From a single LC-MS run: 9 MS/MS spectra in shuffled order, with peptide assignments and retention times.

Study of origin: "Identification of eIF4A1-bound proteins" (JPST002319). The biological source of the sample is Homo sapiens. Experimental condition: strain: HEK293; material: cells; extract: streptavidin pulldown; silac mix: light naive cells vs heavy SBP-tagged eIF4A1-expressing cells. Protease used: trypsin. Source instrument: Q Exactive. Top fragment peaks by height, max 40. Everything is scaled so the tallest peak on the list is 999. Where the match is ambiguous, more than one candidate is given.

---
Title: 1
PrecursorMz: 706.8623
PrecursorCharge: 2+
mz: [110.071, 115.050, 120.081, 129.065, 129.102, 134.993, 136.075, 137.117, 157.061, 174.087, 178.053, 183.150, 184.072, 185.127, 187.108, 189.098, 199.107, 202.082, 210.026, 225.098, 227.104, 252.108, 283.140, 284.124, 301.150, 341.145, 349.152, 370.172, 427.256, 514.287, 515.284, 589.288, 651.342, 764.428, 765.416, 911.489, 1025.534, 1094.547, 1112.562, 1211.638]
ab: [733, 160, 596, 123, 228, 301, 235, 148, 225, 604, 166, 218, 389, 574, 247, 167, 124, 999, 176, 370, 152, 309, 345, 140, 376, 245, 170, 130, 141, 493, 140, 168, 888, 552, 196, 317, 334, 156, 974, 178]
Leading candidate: NSVSNFLHSLER[Label:13C(6)15N(4)] (99%)
Matched peaks: 110.071 imm H, 120.081 imm F, 174.087 a2, 184.072 b2-18, 185.127 y1, 187.108 int SV, 202.082 b2, 225.098 int HS, 283.140 b3-18, 284.124 b3-17, 301.150 b3, 349.152 int SNF, 370.172 b4-18, 427.256 y3, 514.287 y4, 651.342 y5, 764.428 y6, 911.489 y7, 1025.534 y8, 1094.547 y9-18, 1112.562 y9, 1211.638 y10
Retention time: 72.7 min

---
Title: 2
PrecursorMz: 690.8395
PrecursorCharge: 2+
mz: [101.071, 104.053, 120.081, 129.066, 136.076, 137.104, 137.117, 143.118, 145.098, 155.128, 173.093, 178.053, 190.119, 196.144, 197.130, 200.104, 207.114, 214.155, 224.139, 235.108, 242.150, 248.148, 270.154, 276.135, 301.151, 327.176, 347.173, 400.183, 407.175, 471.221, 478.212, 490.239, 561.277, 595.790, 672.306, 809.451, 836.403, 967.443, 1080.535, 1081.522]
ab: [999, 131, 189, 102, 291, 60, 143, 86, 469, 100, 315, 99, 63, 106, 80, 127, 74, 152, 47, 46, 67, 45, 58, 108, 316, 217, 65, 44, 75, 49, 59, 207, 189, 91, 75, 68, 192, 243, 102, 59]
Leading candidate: TAQIMFQAYGDK[Label:13C(6)15N(2)] (99%)
Matched peaks: 101.071 imm Q, 104.053 imm M, 120.081 imm F, 136.076 imm Y, 137.117 y1-18, 145.098 a2, 155.128 y1, 173.093 b2, 200.104 int AQ, 207.114 int AY-28, 214.155 int QI-28, 235.108 int AY, 242.150 int QI, 270.154 y2, 276.135 int FQ, 301.151 b3, 327.176 y3, 347.173 int FQA, 407.175 int MFQ, 478.212 int MFQA, 490.239 y4, 561.277 y5, 595.790 y10-18^2, 672.306 y6-17, 836.403 y7, 967.443 y8, 1080.535 y9
Retention time: 58.8 min

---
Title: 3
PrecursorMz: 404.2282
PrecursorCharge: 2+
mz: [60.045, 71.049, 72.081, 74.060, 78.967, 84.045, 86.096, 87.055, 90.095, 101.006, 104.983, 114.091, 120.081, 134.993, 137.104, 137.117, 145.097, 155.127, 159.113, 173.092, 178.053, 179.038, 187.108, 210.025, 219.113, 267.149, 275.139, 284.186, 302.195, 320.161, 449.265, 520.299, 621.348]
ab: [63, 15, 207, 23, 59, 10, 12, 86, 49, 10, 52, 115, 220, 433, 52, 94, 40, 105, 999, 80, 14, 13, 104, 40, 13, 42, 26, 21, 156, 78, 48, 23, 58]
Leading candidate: SVTAFFK[Label:13C(6)15N(2)] (99%)
Matched peaks: 60.045 a1, 72.081 imm V, 74.060 imm T, 120.081 imm F, 137.117 y1-18, 145.097 int TA-28, 155.127 y1, 159.113 a2, 173.092 int TA, 187.108 b2, 219.113 int AF, 284.186 y2-18, 302.195 y2, 320.161 int TAF, 449.265 y3, 520.299 y4, 621.348 y5
Retention time: 56.5 min

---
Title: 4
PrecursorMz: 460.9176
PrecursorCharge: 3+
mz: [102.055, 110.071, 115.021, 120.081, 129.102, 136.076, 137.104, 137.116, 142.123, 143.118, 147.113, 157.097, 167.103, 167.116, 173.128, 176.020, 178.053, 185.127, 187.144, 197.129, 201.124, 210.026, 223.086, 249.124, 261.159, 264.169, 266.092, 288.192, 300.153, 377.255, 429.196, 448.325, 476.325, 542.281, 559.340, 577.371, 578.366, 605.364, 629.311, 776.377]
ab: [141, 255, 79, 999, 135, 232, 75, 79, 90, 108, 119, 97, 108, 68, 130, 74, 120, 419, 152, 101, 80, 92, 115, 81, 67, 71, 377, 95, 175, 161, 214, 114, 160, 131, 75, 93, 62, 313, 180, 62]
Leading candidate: R[Label:13C(6)15N(4)]PIVEFSLEDR[Label:13C(6)15N(4)] (99%)
Matched peaks: 102.055 imm E, 120.081 imm F, 167.116 y1-18, 173.128 int SL-28, 185.127 y1, 201.124 int SL, 264.169 b2, 300.153 y2, 377.255 b3, 429.196 y3, 448.325 a4, 476.325 b4, 542.281 y4, 577.371 a5, 605.364 b5, 629.311 y5, 776.377 y6
Retention time: 61.6 min

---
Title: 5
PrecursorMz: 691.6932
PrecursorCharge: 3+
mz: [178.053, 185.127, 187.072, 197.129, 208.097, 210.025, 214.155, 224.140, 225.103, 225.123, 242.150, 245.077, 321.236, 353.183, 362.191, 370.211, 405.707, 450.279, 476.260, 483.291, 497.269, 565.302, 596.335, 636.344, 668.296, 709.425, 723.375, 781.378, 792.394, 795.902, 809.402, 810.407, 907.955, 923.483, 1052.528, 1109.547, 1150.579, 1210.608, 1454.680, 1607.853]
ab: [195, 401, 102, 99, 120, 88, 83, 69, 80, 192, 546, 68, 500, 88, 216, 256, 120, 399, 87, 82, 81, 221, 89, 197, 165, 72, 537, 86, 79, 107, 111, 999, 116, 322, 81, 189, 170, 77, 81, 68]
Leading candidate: LQQLK[Label:13C(6)15N(2)]DETGELSSADEK[Label:13C(6)15N(2)]R[Label:13C(6)15N(4)] (99%)
Matched peaks: 185.127 y1, 187.072 int GE, 214.155 a2, 224.140 b2-18, 225.123 b2-17, 242.150 b2, 245.077 int DE, 321.236 y2, 353.183 b3-17, 362.191 y6^2, 370.211 b3, 405.707 y7^2, 450.279 y3, 483.291 b4, 565.302 y4, 636.344 y5, 723.375 y6, 792.394 y7-18, 795.902 y14^2, 810.407 y7, 907.955 y16-17^2, 923.483 y8, 1052.528 y9, 1109.547 y10, 1150.579 b10, 1210.608 y11, 1454.680 y13
Retention time: 44.3 min

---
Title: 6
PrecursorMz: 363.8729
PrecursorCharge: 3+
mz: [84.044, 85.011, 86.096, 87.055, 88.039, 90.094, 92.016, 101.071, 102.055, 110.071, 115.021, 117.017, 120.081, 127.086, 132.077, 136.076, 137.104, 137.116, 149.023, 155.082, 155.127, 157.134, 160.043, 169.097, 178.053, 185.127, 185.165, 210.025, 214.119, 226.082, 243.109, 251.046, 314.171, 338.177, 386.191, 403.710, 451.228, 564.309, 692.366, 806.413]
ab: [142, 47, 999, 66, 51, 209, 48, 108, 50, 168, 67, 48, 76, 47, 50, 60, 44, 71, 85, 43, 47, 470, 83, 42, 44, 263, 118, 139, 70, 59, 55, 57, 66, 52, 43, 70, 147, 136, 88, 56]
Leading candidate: ALVNQLHER[Label:13C(6)15N(4)] (99%)
Matched peaks: 84.044 imm E-18, 86.096 imm L/I, 87.055 imm N, 101.071 imm Q, 102.055 imm E, 110.071 imm H, 157.134 a2, 185.127 b2, 214.119 int VN, 243.109 int NQ, 314.171 y2, 338.177 y5-17^2, 403.710 y6^2, 451.228 y3, 564.309 y4, 692.366 y5, 806.413 y6
Retention time: 37.3 min

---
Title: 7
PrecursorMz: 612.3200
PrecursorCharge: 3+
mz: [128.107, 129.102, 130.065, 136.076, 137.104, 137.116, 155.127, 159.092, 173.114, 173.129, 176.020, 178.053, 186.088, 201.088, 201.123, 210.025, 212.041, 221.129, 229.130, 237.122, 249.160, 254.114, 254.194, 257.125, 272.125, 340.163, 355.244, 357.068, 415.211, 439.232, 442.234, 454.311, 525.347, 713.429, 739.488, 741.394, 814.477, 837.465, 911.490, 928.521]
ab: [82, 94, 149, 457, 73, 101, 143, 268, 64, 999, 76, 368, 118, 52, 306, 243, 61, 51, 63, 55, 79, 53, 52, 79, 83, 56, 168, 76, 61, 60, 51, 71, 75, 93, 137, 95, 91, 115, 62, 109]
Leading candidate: TVAGGAWTYNTTSAVTVK[Label:13C(6)15N(2)] (99%)
Matched peaks: 136.076 imm Y, 137.116 y1-18, 155.127 y1, 159.092 imm W, 173.129 a2, 186.088 int AGG, 201.123 b2, 254.194 y2, 257.125 int AGGA, 355.244 y3, 439.232 b6-18, 454.311 y4, 525.347 y5, 713.429 y7, 814.477 y8, 911.490 y9-17, 928.521 y9
Retention time: 61.7 min

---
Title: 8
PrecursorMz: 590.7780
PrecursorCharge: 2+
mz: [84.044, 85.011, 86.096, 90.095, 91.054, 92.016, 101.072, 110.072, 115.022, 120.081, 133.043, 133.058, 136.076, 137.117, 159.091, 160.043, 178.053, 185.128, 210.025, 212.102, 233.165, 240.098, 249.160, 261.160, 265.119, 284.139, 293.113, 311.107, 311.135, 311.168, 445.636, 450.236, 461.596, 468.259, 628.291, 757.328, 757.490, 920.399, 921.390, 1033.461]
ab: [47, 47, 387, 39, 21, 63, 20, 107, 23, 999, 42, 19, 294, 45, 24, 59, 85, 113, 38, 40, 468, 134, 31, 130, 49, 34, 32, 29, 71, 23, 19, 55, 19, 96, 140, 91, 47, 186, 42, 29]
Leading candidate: FLYEC[Carbamidomethyl]PWR[Label:13C(6)15N(4)] (99%)
Matched peaks: 84.044 imm E-18, 86.096 imm L/I, 120.081 imm F, 133.043 imm C(cam), 136.076 imm Y, 159.091 imm W, 185.128 y1, 233.165 a2, 261.160 b2, 265.119 int YE-28, 284.139 int PW, 293.113 int YE, 468.259 y3, 628.291 y4, 757.328 y5, 920.399 y6, 1033.461 y7
Retention time: 67.6 min

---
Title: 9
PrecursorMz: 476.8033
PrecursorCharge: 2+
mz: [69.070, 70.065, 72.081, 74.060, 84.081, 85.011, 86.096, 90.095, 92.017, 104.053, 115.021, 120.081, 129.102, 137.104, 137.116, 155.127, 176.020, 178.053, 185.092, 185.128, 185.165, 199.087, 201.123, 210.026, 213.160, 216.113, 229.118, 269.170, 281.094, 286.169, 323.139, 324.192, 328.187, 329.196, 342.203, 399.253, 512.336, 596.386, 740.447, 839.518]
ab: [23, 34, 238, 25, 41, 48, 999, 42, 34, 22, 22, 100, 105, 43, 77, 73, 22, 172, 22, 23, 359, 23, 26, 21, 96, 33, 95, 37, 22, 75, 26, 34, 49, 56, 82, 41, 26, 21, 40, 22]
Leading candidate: IVEVLLMK[Label:13C(6)15N(2)] (99%)
Matched peaks: 72.081 imm V, 86.096 imm L/I, 104.053 imm M, 137.116 y1-18, 155.127 y1, 185.165 a2, 201.123 int VE-28, 213.160 b2, 229.118 int VE, 286.169 y2, 324.192 b3-18, 328.187 int VEV, 342.203 b3, 399.253 y3, 512.336 y4, 740.447 y6, 839.518 y7
Retention time: 68.2 min